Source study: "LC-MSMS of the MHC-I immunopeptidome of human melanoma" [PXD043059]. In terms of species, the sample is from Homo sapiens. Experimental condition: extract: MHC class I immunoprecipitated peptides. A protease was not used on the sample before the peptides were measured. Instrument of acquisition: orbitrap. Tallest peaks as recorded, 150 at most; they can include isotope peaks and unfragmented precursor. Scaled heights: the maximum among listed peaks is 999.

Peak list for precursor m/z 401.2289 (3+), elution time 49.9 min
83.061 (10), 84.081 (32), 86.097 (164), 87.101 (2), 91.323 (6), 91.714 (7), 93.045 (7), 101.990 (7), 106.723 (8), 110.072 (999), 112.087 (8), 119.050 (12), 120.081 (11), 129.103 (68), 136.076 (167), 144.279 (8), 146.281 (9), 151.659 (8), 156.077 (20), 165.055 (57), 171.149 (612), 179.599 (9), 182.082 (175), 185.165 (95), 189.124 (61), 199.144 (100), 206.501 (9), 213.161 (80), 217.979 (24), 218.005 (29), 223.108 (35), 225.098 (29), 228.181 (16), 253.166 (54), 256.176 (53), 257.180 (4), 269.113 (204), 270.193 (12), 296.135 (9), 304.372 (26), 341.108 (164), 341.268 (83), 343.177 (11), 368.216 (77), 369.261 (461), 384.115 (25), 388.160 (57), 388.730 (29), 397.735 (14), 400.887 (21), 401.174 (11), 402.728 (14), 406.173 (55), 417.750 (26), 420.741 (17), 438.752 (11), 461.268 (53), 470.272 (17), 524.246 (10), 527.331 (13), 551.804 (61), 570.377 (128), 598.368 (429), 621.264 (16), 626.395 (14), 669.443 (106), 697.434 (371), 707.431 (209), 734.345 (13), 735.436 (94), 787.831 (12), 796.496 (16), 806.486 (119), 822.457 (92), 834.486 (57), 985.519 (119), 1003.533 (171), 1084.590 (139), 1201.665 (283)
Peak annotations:
182.082: y1
269.113: y2
406.173: y3
621.264: y6
734.345: y7
1003.533: y9
551.804: y10++
199.144: b2
388.160: y3-H2O
985.519: y9-H2O
1084.590: y10-H2O
171.149: a2
1201.665: precursor
185.165: int. VL-CO
213.161: int. VL
225.098: int. HS
270.193: int. LR
296.135: int. SAH
369.261: int. VLR
86.097: Imm-L/I
110.072: Imm-H
112.087: Imm-R-NH3
136.076: Imm-Y
87.101: Imm-L/I 13C
Rank 1: VVLRIGSAHSY [very strong, 99%]
Modified residues: none | Formula: C54H88N16O15 | Theoretical neutral mass: 1200.6615 Da | Precursor error: +2.8 ppm | Intensity explained: 59% | Backbone bonds with an ion: 7 of 10 | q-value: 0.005 | From protein: Beta-glucuronidase (GUSB, P08236) | Location: 119-129 | Precursor neutral mass: 1200.665 Da | Stretches of unproven order: L3-R4, G6-A8